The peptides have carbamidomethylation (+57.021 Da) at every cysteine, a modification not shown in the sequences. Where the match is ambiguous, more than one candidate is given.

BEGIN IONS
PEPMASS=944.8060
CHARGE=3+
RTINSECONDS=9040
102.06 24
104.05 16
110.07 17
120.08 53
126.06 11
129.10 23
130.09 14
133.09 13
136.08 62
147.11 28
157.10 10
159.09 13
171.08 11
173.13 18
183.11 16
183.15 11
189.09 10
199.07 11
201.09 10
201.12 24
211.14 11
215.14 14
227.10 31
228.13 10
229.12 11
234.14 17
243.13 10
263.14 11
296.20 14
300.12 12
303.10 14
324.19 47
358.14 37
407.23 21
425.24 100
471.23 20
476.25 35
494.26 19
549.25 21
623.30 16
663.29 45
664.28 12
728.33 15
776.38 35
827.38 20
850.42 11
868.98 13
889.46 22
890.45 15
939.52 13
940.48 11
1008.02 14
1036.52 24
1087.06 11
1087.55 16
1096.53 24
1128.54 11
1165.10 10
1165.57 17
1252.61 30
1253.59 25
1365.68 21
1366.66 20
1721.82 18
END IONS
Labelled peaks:
147.11  y1 +K
234.14  y2 +S
549.25  y5 +GEE
663.29  y6 +N
776.38  y7 +I
889.46  y8 +L
1036.52  y9 +F
1165.57  y10 +E
1252.61  y11 +S
1365.68  y12 +I
1096.53  y20^2
324.19  b3 +(pyro)-QLV
425.24  b4 +T
129.10  y1-18
130.09  y1-17
1087.55  y20-18^2
407.23  b4-18
494.26  b5-18
623.30  b6-18
296.20  a3
171.08  internal-TS-18
173.13  internal-VT-28
183.11  internal-VT-18
189.09  internal-TS
201.09  internal-AE
201.12  internal-VT
227.10  internal-EP
228.13  internal-IN
229.12  internal-EV
358.14  internal-PEM
471.23  internal-PEMI
102.06  E immonium
104.05  M immonium
120.08  F immonium
Likeliest peptide: (pyro)-QLVTSEPEMIGAEVISEFLINGEESK - fairly confident
PTMs: cyclisation to pyroglutamate on the N-terminus | Error: +6.2 ppm | Matched intensity: 64% | Bonds covered: 13 of 25 | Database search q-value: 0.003 | Protein: Trafficking protein particle complex subunit 8 (TRAPPC8, Q9Y2L5) | Organism: Homo sapiens | Measured neutral mass: 2831.396 Da

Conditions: The sample was prepared from Homo sapiens. Recorded for this sample: material: brain; extract: sarkosyl-insoluble fraction; method: label-free LC-MS/MS, Q Exactive Plus. Proteolysis: trypsin. The method of fragmentation was HCD.